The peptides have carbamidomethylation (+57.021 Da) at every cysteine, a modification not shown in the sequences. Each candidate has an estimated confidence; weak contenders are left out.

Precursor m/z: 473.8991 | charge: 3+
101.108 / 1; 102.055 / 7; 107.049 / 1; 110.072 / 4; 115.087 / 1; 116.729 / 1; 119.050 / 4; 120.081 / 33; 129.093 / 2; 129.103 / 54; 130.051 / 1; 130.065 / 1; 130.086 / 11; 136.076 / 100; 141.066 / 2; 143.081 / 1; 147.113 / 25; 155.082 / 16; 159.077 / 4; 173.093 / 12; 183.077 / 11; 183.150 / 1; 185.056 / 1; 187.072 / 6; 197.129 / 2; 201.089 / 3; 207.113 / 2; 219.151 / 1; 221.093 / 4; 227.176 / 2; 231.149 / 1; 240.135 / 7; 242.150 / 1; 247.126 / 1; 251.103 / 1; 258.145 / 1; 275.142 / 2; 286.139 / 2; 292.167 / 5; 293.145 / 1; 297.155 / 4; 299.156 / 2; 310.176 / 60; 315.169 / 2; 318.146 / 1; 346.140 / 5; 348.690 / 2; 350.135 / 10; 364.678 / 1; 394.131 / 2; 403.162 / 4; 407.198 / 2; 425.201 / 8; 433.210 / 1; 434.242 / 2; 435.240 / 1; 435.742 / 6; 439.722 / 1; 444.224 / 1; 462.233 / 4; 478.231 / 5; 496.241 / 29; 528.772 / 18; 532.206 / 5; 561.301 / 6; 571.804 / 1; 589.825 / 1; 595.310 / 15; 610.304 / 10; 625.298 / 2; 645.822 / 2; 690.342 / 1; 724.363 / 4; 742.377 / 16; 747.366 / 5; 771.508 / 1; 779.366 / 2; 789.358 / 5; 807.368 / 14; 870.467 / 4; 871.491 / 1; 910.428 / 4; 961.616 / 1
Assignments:
- K immonium, 101.11
- a1, 102.06
- F immonium, 120.08
- y1-H2O, 129.10
- y1-NH3, 130.09
- Y immonium, 136.08
- y1, 147.11
- internal-GE-CO, 159.08
- a2, 173.09
- b2-H2O, 183.08
- internal-GE, 187.07
- b2, 201.09
- internal-YG, 221.09
- internal-EK-H2O, 240.14
- internal-EK, 258.15
- internal-VAD, 286.14
- y2-H2O, 292.17
- internal-GEK-H2O, 297.16
- y2, 310.18
- internal-GEK, 315.17
- b3-H2O, 346.14
- internal-YGE, 350.14
- b4-H2O, 403.16
- y3, 425.20
- internal-FVAD, 433.21
- y7(2+), 435.74
- internal-GEKF, 462.23
- y4-H2O, 478.23
- y4, 496.24
- y9(2+), 528.77
- b5-H2O, 532.21
- y5, 595.31
- y10(2+), 610.30
- y11(2+), 645.82
- y6-H2O, 724.36
- y6, 742.38
- b7-H2O, 807.37
- y7, 870.47
Candidates, best first: {"EAYGEKFVADYK": "near certain"}
Monoisotopic mass: 1418.6718 Da | Error: +2.6 ppm | Intensity explained: 84% | Source protein: Retinol dehydrogenase 16 (RDH16, O75452) | Taxon: Homo sapiens | Residues the ladder does not order: G4-E5

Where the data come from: Sample organism: Homo sapiens. The enzyme used for digestion was trypsin. For these spectra the fragmentation method was HCD.